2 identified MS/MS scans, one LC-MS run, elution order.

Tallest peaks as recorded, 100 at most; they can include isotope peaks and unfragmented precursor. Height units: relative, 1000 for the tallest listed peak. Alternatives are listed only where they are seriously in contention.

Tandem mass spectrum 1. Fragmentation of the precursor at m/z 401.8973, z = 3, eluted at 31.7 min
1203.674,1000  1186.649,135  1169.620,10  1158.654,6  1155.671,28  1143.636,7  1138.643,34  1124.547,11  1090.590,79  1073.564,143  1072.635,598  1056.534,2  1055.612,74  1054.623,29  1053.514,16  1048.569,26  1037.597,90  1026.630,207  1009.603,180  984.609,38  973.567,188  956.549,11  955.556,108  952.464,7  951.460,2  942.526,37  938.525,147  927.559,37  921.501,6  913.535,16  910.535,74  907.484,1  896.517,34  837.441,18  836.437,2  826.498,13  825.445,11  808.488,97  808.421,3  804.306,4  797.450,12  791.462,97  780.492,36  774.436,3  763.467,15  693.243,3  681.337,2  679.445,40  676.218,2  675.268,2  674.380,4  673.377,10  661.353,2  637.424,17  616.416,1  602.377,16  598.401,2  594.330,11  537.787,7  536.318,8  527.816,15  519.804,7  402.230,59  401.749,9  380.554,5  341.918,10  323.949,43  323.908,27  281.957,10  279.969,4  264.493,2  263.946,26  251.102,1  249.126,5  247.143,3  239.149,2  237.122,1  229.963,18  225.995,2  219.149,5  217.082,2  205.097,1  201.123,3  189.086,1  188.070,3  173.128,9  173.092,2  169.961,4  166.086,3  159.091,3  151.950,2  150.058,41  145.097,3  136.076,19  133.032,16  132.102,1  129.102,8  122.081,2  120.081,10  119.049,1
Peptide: LPRRREFVM (0.99)
Share of listed intensity explained: 52%
Protein: Double-stranded RNA-binding protein Staufen homolog 1 (STAU1, O95793)
Species: Homo sapiens
Peaks accounted for: y1 +M (150.06), y2 +V (249.13), y5 +REF (681.34), y6 +R (837.44), y8 +PR (1090.59), b5 (679.45), b6 +E (808.49), b7 +F (955.56), b8 +V (1054.62), b8++ (527.82), y8-NH3 (1073.56), b6-NH3 (791.46), b7-NH3 (938.53), b8-NH3 (1037.60), a6 (780.49), a7 (927.56), a8 (1026.63), prec (1203.67), immonium F (120.08)

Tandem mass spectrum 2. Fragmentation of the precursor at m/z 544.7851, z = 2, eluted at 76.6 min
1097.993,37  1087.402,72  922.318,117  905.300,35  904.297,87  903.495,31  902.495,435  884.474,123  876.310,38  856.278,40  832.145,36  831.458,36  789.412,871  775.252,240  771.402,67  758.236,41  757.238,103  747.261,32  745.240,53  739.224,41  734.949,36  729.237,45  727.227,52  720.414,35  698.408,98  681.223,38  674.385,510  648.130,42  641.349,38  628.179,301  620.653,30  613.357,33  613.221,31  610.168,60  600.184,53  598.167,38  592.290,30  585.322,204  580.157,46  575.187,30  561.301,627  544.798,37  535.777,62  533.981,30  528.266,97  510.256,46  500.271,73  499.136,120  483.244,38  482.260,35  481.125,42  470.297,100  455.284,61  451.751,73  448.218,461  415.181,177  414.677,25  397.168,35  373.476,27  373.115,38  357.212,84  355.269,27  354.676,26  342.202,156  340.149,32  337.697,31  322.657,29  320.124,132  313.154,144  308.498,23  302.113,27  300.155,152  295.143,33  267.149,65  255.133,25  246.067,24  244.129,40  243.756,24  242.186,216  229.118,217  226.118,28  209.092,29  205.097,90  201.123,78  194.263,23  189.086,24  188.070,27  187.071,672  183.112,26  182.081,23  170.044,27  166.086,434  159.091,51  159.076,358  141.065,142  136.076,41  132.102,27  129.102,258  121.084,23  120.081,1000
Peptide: GELDILKDW (0.99)
Share of listed intensity explained: 55%
Protein: Mitochondrial import inner membrane translocase subunit TIM44 (TIMM44, O43615)
Species: Homo sapiens
Peaks accounted for: y1 +W (205.10), y2 +D (320.12), y3 +K (448.22), y4 +L (561.30), y5 +I (674.39), y5++ (337.70), y6 +D (789.41), y7 +L (902.50), y7++ (451.75), b2 +GE (187.07), b3 +L (300.16), b4 +D (415.18), b5 +I (528.27), b6 +L (641.35), b8 +KD (884.47), y2-H2O (302.11), y6-H2O (771.40), b4-H2O (397.17), b5-H2O (510.26), a2 (159.08), a5 (500.27), a6 (613.36), prec-H2O++ (535.78), internal LD-CO (201.12), internal LD (229.12), internal LK (242.19), internal KD (244.13), internal LDI (342.20), internal ILK (355.27), internal LKD (357.21), internal LDIL (455.28), internal DILK (470.30), immonium W (159.09), y7 isotope (903.50)

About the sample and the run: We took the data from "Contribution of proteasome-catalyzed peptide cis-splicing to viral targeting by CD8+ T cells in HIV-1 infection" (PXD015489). organism=Homo sapiens. The study asks whether proteasome-catalyzed peptide cis-splicing generates HLA class I-bound HIV-1 epitopes on infected cells. HLA-I peptides were immunoprecipitated from HIV-1-infected and uninfected human cell lines (C8166 T cells and CD4.221 single HLA allele transfectants) and sequenced de novo by LC-MS/MS to find spliced viral peptides. Recorded for this sample: strain: C8166; material: T cell line cells; treatment: HIV-1 IIIB infection; extract: HLA class I-bound peptides (W6/32 immunoprecipitation). No enzymatic digestion preceded the measurement of these peptides. The mass spectrometer was Orbitrap Fusion Lumos.